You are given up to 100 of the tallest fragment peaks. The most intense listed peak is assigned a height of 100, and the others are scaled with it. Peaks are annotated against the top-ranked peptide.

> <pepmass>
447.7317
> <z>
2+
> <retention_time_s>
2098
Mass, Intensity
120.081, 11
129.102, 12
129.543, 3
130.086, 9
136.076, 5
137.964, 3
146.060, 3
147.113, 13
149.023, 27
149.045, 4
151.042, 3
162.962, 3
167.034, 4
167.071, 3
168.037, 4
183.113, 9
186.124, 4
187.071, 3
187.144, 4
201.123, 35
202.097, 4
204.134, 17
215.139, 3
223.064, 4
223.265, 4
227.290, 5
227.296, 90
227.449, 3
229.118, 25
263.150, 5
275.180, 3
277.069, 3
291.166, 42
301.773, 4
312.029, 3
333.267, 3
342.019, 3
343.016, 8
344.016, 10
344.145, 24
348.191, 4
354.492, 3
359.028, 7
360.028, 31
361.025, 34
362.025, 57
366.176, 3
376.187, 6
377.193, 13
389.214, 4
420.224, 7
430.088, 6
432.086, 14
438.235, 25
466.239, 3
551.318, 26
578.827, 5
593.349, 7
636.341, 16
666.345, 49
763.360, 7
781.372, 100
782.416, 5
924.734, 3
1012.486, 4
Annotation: 147.113 y1, 204.134 y2, 291.166 y3, 438.235 y4, 551.318 y5, 666.345 y6, 781.372 y7, 229.118 b2, 344.145 b3, 129.102 y1-18, 130.086 y1-17, 186.124 y2-18, 420.224 y4-18, 763.360 y7-18, 201.123 a2, 348.191 int(LFS), 376.187 int(DLF), 120.081 immonium F
Likeliest peptide: IDDLFSGK (very high, 99%)
PTMs: none
Elemental formula: C40H63N9O14
Calculated mass: 893.4494 Da
Bonds covered: 7 of 7
Protein: CD81 antigen (CD81, P60033)
Location: 194-201

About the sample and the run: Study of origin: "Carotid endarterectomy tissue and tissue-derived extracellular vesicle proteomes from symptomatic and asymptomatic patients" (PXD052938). Sample species: Homo sapiens. Tissue was pulverised and extracted in RIPA buffer. EVs were isolated by collagenase digestion, size exclusion chromatography and density gradient ultracentrifugation. Digestion used the PreOmics iST kit (Lys-C/trypsin). Label-free LC-MS/MS was run on an Orbitrap Exploris 480. Protein cleavage by trypsin. Run on Orbitrap Exploris 480, fragmented with HCD.